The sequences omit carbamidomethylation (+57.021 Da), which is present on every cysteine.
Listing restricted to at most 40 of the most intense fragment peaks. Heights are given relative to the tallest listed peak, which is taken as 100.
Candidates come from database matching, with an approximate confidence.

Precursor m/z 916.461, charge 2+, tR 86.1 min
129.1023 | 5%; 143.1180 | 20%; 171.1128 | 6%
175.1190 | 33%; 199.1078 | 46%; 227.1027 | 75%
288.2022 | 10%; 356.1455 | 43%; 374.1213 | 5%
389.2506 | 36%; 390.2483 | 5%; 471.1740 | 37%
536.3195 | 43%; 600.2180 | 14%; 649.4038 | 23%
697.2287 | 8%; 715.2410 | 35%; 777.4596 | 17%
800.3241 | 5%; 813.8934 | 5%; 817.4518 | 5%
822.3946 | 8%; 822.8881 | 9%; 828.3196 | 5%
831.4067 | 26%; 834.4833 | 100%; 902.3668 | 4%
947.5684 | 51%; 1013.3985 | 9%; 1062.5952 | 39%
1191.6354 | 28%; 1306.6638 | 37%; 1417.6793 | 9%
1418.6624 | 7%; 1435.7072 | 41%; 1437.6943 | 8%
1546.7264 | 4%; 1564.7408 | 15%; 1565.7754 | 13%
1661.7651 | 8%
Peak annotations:
143.1180: a2+
171.1128: b2+
175.1190: y1+
199.1078: int(PE-CO)
227.1027: int(PE)
288.2022: y2+
356.1455: int(PEE)
374.1213: int(EED)
389.2506: y3+
471.1740: int(PEED)
536.3195: y4+
600.2180: int(PEEDE)
649.4038: y5+
715.2410: int(PEEDED)
777.4596: y6+
817.4518: y7-NH3+
822.3946: y14-H2O++
822.8881: y14-NH3++
831.4067: y14++
834.4833: y7+
947.5684: y8+
1062.5952: y9+
1191.6354: y10+
1306.6638: y11+
1435.7072: y12+
1546.7264: y13-H2O+
1564.7408: y13+
Shortlist: {"GLPEEDEDLGQIFTIR": "99%"}
Modifications: none
Formula: C80H126N20O29
Theoretical neutral mass: 1830.9000 Da
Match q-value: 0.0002
From protein: Zinc finger homeobox protein 3 (ZFHX3, Q15911)
Protein positions: 1127-1142
Protein's organism: Homo sapiens

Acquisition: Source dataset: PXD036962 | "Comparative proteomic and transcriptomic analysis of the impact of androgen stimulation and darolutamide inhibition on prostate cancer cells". Organism of origin: Homo sapiens. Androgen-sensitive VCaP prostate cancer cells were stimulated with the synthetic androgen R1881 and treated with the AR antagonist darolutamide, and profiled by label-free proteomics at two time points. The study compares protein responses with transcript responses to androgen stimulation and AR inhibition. Experimental condition: strain: VCaP; material: prostate cancer cell line. The peptides result from digestion with trypsin. The spectra come from Q Exactive Plus, and fragmentation was by HCD.